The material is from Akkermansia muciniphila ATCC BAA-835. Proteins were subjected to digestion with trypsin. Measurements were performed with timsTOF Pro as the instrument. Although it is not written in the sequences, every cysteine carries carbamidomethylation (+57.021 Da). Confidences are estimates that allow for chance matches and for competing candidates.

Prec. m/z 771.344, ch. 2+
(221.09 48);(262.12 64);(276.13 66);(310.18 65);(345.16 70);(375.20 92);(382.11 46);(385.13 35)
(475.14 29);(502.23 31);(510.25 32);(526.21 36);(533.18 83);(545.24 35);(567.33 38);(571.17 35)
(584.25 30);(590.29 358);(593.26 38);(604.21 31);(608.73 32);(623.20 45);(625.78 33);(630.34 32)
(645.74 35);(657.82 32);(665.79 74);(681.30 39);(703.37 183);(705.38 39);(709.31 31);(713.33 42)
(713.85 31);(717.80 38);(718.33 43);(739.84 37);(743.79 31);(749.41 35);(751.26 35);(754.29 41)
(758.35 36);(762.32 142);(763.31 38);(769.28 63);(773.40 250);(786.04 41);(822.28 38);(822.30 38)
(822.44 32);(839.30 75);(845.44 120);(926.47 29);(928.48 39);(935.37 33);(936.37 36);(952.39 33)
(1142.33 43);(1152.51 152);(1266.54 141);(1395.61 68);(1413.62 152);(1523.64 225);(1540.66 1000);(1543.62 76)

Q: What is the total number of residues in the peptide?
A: Residue count: 14.

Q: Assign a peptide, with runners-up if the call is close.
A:
- GAFNCM[Oxidation]AALSQEAR - 0.99

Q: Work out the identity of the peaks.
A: b3 (276.13), y3 (375.20), b5-NH3 (533.18), y5 (590.29), y6 (703.37), b7-NH3 (751.26), prec-H2O++ (762.32), b8-NH3 (822.28), b8 (839.30), y8 (845.44), b9-NH3 (935.37), b9-NH3 isotope (936.37), b9 (952.39), y10 (1152.51), y11 (1266.54), y12-H2O (1395.61), y12 (1413.62)

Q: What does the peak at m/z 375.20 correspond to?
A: m/z 375.20 is due to y3, that is, the last 3 residues (EAR), charge 1+.

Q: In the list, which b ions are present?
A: b3, b8 and b9.

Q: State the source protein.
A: threonine ammonia-lyase (Amuc_0585, B2UPE5), residues 76 to 89.